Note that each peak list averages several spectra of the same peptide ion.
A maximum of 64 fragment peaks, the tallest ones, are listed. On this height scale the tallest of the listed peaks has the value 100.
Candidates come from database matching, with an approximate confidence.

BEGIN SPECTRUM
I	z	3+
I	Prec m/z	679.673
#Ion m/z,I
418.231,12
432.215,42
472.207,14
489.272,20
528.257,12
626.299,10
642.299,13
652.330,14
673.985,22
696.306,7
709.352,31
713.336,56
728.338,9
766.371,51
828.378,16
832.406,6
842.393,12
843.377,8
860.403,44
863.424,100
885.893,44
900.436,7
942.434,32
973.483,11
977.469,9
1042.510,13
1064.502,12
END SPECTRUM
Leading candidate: TPTEVNAFLSNPGGYATAAR (high)
PTMs: none
Formula: C89H137N25O30
Calculated mass: 2035.9963 Da
Intensity explained: 79%
Bond coverage: 12 of 19
Fragment matches: y9 = 863.42; b7 = 713.34; y8 = 766.37; b8 = 860.40; y9^2 = 432.22; y7 = 709.35; p-NH3^3 = 673.99; y5 = 489.27; y6 = 652.33; b10-H2O = 1042.51; b6 = 642.30; b8-H2O = 842.39; y4 = 418.23; y11 = 1064.50; b5 = 528.26; b9 = 973.48; y10 = 977.47; b8-NH3 = 843.38; b7-NH3 = 696.31; a8 = 832.41

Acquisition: The biological source of the sample is Zea mays. Fragment ions were generated by CID.